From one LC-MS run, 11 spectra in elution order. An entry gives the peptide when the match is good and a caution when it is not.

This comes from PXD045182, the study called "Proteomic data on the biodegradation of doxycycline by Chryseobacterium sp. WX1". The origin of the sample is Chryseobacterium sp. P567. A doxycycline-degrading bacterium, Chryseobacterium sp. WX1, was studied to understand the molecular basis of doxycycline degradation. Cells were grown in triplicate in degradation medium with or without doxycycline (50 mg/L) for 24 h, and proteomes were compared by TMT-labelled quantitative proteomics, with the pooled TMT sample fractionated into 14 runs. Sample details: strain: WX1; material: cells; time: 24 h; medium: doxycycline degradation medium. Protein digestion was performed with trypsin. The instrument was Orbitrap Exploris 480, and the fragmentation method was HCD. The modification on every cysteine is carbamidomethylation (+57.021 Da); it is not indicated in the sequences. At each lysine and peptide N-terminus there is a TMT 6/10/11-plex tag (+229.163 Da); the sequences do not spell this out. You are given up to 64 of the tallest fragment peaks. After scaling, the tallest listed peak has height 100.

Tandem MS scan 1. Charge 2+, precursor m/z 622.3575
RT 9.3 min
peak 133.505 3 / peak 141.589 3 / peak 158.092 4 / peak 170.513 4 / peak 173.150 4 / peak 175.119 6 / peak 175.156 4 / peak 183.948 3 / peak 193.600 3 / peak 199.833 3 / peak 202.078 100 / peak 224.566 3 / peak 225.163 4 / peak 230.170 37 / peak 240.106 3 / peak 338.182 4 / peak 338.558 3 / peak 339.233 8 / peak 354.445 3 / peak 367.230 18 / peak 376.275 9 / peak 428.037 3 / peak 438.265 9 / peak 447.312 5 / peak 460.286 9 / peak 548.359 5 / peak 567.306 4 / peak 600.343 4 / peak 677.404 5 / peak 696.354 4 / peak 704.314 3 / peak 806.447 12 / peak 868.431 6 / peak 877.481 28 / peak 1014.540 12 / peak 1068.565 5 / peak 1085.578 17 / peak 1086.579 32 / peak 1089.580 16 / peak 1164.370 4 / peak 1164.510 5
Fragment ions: whole tag (230.170) | y6 (877.481) | b1 (367.230) | y5 (806.447) | y1 (376.275) | b2 (438.265) | a1 (339.233) | b6 (868.431) | y2 (447.312) | y4 (677.404) | y3 (548.359) | b4 (696.354) | b3 (567.306)
Match: HAEETAK (0.95)
Backbone bonds with an ion: 6 of 6; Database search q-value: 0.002; Residues whose order the peaks leave open: none

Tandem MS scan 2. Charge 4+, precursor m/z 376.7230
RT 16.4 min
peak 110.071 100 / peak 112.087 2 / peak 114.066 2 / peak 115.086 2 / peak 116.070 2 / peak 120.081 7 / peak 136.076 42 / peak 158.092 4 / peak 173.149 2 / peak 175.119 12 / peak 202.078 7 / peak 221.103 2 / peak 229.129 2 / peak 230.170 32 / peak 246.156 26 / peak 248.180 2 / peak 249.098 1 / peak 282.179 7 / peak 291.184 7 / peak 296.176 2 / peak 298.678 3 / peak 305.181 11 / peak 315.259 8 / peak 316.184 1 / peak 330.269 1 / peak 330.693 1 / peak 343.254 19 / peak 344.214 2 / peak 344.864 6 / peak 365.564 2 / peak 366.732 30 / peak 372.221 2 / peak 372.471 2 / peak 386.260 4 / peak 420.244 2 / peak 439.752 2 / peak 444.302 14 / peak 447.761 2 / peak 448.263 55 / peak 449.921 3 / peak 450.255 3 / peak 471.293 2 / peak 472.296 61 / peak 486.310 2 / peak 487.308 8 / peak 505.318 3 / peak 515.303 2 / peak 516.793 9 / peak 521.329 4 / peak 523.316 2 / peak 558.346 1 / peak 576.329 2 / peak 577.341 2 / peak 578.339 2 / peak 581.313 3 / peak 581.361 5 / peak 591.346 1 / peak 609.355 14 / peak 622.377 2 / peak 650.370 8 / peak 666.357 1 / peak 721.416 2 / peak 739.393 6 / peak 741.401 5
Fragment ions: immonium H (110.071) | b2 (472.296) | y5^2 (448.263) | immonium Y (136.076) | whole tag (230.170) | y4^2 (366.732) | y2 (246.156) | b1 (343.254) | b3 (609.355) | a2 (444.302) | y1 (175.119) | b3^2 (305.181) | y6^2 (516.793) | int. KE (487.308) | int. YKE (650.370) | a1 (315.259) | y6^3 (344.864) | a3 (581.361) | y1-NH3 (158.092) | int. YK (521.329) | y7^2 (581.313) | immonium R-NH3 (112.087) | prec-H2O^4 (372.221) | y2-NH3 (229.129) | b6^3 (420.244) | y5-NH3^2 (439.752) | b3-H2O^2 (296.176) | prec-H2O^4 isotope (372.471) | int. KEA (558.346) | b3-H2O (591.346)
Match: LEHYKEAR (0.85)
Backbone bonds with an ion: 6 of 7; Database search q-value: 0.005; Residues whose order the peaks leave open: K5-E6

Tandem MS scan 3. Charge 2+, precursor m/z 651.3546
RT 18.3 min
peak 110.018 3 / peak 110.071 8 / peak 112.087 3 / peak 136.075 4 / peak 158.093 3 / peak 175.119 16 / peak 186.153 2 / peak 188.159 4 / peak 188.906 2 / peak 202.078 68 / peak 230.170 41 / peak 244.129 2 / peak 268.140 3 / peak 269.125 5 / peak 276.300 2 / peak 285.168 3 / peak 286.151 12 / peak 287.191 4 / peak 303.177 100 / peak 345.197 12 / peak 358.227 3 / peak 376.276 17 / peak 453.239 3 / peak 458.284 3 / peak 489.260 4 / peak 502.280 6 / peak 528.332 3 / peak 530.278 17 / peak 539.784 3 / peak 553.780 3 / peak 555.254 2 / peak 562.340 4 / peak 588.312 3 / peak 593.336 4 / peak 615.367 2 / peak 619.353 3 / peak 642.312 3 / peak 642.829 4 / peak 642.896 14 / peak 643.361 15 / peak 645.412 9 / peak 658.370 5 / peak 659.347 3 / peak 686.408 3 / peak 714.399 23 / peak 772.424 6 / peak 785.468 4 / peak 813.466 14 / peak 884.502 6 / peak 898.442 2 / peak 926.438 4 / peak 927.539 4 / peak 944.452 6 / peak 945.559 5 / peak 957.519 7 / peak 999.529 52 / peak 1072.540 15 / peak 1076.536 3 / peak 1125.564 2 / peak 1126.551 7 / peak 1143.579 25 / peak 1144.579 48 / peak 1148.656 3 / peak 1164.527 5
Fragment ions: y2 (303.177) | b8 (999.529) | whole tag (230.170) | b5 (714.399) | b3 (530.278) | y1 (175.119) | b4 (643.361) | b6 (813.466) | y2-NH3 (286.151) | y7 (772.424) | b7 (884.502) | a3 (502.280) | a6 (785.468) | b1 (287.191) | y2-H2O (285.168) | y6 (659.347) | immonium R-NH3 (112.087) | y5 (588.312) | a5 (686.408) | y1-NH3 (158.093) | a4 (615.367)
Match: GNELAVADQR (0.98)
Backbone bonds with an ion: 8 of 9; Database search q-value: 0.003; Residues whose order the peaks leave open: N2-E3

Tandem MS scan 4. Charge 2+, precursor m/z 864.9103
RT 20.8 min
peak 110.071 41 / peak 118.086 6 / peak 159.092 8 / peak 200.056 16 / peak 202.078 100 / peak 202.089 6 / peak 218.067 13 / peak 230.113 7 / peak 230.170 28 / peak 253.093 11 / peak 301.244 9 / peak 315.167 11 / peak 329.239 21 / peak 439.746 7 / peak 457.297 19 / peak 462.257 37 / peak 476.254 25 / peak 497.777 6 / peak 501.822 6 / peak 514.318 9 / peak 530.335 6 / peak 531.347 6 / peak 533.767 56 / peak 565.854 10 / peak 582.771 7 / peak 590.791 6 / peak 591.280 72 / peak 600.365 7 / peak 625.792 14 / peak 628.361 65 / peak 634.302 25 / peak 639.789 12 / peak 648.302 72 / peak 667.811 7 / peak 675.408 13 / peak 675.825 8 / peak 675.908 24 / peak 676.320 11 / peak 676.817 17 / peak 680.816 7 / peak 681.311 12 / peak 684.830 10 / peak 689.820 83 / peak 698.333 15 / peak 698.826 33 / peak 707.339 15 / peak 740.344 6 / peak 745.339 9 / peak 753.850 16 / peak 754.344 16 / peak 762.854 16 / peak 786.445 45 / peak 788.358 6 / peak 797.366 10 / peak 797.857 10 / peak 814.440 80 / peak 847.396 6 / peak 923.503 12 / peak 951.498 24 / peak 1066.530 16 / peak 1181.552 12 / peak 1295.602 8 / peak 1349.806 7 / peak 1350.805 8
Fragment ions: b10-H2O^2 (689.820) | b5 (814.440) | b9^2 (648.302) | b8^2 (591.280) | b4 (628.361) | b7^2 (533.767) | a5 (786.445) | immonium H (110.071) | b10^2 (698.826) | whole tag (230.170) | b6^2 (476.254) | b6 (951.498) | b1 (329.239) | b2 (457.297) | b7 (1066.530) | b11^2 (762.854) | b11-NH3^2 (754.344) | b11-H2O^2 (753.850) | a6 (923.503) | b8 (1181.552) | b9-NH3^2 (639.789) | y3-H2O (315.167) | int. HD (253.093) | b12-H2O^2 (797.366) | b12-NH3^2 (797.857) | a1 (301.244) | b3 (514.318) | b9 (1295.602) | immonium W (159.092) | a4 (600.365) | int. TQ (230.113) | b8-NH3^2 (582.771) | y1 (118.086)
Match: VQGNWHDDNTQSV (0.99)
Backbone bonds with an ion: 12 of 12; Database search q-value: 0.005; Residues whose order the peaks leave open: none

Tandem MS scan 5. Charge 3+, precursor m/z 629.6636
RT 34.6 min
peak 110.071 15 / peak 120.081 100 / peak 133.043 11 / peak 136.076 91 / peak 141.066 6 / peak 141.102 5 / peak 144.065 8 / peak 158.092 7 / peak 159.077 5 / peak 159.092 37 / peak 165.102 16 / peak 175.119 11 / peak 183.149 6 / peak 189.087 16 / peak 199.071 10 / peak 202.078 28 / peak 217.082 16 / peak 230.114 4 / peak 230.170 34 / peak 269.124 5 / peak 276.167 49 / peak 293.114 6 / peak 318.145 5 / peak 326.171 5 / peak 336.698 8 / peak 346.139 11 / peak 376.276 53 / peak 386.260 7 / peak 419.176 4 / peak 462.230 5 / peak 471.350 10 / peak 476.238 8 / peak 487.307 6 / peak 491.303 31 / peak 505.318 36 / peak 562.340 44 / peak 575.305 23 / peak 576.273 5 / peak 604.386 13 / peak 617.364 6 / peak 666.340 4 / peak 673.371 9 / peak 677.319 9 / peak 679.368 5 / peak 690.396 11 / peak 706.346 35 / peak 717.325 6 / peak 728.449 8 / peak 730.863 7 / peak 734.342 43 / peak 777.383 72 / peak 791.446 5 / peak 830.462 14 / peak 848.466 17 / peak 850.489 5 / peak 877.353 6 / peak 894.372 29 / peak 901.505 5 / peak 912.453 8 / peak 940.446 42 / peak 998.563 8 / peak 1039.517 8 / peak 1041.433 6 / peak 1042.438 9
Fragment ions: immonium Y (136.076) | b5 (777.383) | y1 (376.276) | y3 (562.340) | b6 (940.446) | b4 (706.346) | whole tag (230.170) | y2 (491.303) | b3 (575.305) | y6 (848.466) | y6-H2O (830.462) | y4 (690.396) | y4-NH3 (673.371) | y4-H2O^2 (336.698) | b2 (476.238) | a6 (912.453) | b7 (1039.517) | int. GT-H2O (141.066) | y5 (791.446) | int. GT (159.077) | int. TQ (230.114)
Match: DMVMAYVGTQADK (0.99)
Backbone bonds with an ion: 11 of 12; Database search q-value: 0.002; Residues whose order the peaks leave open: D1-M2

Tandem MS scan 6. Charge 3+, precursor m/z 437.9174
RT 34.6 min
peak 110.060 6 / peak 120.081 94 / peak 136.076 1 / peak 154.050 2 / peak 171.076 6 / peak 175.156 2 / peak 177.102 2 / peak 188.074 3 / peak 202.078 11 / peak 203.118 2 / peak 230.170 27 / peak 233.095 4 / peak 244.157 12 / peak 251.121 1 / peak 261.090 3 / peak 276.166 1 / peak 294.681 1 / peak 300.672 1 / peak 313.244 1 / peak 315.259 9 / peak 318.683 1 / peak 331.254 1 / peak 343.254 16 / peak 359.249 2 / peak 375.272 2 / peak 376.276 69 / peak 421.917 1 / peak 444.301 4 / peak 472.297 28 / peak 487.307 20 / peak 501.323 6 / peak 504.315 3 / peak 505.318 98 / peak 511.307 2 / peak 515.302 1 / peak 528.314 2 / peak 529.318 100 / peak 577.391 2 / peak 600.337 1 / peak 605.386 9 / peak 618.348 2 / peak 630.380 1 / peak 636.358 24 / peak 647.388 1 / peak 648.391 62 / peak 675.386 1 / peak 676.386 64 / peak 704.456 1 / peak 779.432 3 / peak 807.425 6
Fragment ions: b3 (529.318) | y2 (505.318) | immonium F (120.081) | y1 (376.276) | b4 (676.386) | a4 (648.391) | b2 (472.297) | whole tag (230.170) | y3 (636.358) | y2-H2O (487.307) | b1 (343.254) | y2-H2O^2 (244.157) | a1 (315.259) | a3 (501.323) | b5 (807.425) | a2 (444.301) | int. ME-CO (233.095) | a5 (779.432) | int. ME (261.090) | y3-H2O (618.348) | b3-H2O (511.307) | y1-NH3 (359.249) | y3^2 (318.683)
Match: LEGFMEK (0.90)
Backbone bonds with an ion: 6 of 6; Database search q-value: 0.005; Residues whose order the peaks leave open: none

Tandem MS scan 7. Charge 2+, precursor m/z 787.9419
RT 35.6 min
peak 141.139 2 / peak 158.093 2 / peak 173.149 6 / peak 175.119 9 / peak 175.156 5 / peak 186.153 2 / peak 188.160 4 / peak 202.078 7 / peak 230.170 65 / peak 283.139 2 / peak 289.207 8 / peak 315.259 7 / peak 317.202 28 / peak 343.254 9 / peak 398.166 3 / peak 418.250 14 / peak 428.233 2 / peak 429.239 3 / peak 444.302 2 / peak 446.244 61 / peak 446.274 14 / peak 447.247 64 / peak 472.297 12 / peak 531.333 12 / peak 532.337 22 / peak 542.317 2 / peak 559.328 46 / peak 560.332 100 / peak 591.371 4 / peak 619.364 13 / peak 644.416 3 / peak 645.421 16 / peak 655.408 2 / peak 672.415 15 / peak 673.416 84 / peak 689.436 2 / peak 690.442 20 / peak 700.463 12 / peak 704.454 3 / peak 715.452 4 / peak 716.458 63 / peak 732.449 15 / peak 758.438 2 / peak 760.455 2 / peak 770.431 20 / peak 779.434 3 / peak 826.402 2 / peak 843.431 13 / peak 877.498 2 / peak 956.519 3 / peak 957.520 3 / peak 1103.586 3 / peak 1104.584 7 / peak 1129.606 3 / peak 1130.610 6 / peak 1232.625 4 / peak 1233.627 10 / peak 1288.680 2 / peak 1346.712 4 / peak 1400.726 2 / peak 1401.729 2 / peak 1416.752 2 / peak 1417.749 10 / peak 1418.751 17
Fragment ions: whole tag (230.170) | b4 (732.449) | y4 (446.274) | b3 (619.364) | y8 (843.431) | b2 (472.297) | y1 (175.119) | b1 (343.254) | a1 (315.259) | y11 (1232.625) | a3 (591.371) | y10 (1103.586) | y9 isotope (957.520) | b8 (1129.606) | a4 (704.454) | y9 (956.519) | prec-NH3^2 (779.434) | y1-NH3 (158.093) | a2 (444.302) | y8-NH3 (826.402)
Match: IEFLPGQDTGIR (0.50); alternatively IEFIPGQDTGIR (0.30)
Leucine and isoleucine cannot be told apart here.

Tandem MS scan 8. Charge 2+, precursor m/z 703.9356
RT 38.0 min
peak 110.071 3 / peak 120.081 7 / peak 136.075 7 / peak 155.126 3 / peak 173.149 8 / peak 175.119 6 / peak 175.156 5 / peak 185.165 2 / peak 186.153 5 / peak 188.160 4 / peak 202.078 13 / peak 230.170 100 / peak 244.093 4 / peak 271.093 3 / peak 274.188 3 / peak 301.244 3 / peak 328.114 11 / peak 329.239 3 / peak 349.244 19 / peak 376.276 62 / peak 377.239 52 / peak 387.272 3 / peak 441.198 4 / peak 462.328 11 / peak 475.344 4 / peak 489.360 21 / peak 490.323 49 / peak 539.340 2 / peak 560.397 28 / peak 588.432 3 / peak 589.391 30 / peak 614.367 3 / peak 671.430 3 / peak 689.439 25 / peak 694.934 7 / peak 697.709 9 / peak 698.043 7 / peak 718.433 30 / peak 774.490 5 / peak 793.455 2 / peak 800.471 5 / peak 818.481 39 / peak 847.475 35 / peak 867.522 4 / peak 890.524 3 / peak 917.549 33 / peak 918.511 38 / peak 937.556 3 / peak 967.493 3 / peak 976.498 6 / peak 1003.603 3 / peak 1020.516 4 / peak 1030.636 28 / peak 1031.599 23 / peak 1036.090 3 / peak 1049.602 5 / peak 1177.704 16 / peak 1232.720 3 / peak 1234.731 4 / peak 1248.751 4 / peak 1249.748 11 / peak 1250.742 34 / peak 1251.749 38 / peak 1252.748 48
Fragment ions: whole tag (230.170) | y1 (376.276) | b1 (377.239) | b2 (490.323) | y5 (818.481) | b6 (918.511) | b5 (847.475) | y6 (917.549) | b4 (718.433) | b3 (589.391) | y7 (1030.636) | y3 (560.397) | y4 (689.439) | b7 (1031.599) | y2 (489.360) | a1 (349.244) | a2 (462.328) | prec-H2O^2 (694.934) | immonium F (120.081) | y5-H2O (800.471) | a7 (1003.603) | y4-H2O (671.430) | a6 (890.524)
Match: FLVEEALK (0.65); alternatively FVLEEALK (0.10)
These differ by one swap of neighbours.

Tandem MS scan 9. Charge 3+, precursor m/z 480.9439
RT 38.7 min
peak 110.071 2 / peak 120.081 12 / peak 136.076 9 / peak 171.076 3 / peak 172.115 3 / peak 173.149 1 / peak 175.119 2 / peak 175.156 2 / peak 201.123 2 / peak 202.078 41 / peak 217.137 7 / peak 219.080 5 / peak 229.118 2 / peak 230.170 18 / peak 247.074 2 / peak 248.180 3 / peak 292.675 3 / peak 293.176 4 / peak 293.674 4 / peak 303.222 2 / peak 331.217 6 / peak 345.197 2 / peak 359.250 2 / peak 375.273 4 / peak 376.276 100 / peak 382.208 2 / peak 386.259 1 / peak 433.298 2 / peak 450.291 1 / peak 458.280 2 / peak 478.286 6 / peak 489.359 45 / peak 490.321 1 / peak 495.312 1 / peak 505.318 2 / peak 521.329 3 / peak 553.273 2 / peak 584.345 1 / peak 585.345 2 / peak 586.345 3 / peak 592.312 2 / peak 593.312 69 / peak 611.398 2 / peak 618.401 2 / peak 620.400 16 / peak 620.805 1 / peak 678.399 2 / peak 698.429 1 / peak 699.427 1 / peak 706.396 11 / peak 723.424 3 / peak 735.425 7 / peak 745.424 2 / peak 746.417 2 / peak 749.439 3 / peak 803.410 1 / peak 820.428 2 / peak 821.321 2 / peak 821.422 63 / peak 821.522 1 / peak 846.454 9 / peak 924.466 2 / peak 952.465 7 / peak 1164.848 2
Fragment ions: y1 (376.276) | b3 (593.312) | b5 (821.422) | y2 (489.359) | whole tag (230.170) | y3 (620.400) | immonium F (120.081) | b4 (706.396) | y4 (735.425) | b6 (952.465) | b2 (478.286) | b1 (331.217) | int. DM-CO (219.080) | y1-NH3 (359.250) | int. DI-CO (201.123) | int. DI (229.118) | a1 (303.222) | int. DM (247.074) | a6 (924.466) | a4 (678.399) | b5-H2O (803.410) | a2 (450.291)
Match: TFDIDMIK (0.95)
Backbone bonds with an ion: 7 of 7; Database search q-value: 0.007; Residues whose order the peaks leave open: none

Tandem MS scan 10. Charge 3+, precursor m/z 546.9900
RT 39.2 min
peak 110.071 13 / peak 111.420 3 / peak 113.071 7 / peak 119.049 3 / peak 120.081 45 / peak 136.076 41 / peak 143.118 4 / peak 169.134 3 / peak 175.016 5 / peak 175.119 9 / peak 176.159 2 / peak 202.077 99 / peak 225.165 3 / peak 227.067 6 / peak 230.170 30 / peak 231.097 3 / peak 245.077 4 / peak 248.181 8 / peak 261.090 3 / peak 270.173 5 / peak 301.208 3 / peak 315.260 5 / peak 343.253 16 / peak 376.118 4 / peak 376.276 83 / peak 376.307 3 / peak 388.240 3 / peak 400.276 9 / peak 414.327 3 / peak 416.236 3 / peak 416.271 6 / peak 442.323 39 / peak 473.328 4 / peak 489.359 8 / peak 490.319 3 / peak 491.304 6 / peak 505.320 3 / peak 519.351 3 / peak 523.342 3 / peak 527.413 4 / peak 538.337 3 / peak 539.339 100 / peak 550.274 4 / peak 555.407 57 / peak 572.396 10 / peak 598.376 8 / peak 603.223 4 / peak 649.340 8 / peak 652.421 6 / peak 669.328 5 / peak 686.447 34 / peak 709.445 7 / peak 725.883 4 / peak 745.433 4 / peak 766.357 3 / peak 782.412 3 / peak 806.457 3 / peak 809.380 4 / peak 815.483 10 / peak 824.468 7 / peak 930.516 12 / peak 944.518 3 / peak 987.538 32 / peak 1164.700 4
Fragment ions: y2 (539.339) | y1 (376.276) | b3 (555.407) | immonium Y (136.076) | b2 (442.323) | b4 (686.447) | b7 (987.538) | whole tag (230.170) | b1 (343.253) | b6 (930.516) | b5 (815.483) | y4 (709.445) | y5 (824.468) | int. ED-H2O (227.067) | y3 (652.421) | y2^2 (270.173) | a1 (315.260) | int. MED (376.118) | int. ED (245.077) | a3 (527.413) | int. ME (261.090) | a2 (414.327) | y5-H2O (806.457)
Match: IVIMEDGLYK (0.99)
Backbone bonds with an ion: 9 of 9; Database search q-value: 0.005; Residues whose order the peaks leave open: none

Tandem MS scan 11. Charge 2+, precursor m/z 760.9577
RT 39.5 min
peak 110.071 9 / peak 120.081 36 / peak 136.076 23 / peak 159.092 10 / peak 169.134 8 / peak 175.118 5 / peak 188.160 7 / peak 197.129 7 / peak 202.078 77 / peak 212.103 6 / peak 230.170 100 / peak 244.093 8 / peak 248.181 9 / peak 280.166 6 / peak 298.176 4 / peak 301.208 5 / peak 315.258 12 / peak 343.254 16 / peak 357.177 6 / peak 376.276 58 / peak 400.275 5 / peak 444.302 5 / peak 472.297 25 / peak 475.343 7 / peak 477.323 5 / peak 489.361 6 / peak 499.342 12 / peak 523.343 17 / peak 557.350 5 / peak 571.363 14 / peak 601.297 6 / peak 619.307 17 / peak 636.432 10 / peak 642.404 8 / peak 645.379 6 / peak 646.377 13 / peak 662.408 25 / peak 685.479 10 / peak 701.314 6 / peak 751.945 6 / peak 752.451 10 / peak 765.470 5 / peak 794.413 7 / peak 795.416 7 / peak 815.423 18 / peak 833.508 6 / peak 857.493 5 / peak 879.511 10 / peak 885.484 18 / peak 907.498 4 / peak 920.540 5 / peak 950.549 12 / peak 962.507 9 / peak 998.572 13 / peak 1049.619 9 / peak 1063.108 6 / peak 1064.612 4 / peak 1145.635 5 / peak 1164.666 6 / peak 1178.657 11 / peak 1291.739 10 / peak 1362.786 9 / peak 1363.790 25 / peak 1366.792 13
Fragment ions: whole tag (230.170) | y1 (376.276) | immonium F (120.081) | b2 (472.297) | b6 (885.484) | y2 (523.343) | b1 (343.254) | b3 (571.363) | b7 (998.572) | y6 (950.549) | a1 (315.258) | y8 (1178.657) | prec-NH3^2 (752.451) | y3 (636.432) | y5 (879.511) | y7 (1049.619) | b4 (642.404) | prec-H2O^2 (751.945) | int. NEI (357.177) | a6 (857.493) | y4 (765.470) | a2 (444.302) | b8 (1145.635)
Match: IEVANEIFK (0.98)
Backbone bonds with an ion: 8 of 8; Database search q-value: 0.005; Residues whose order the peaks leave open: none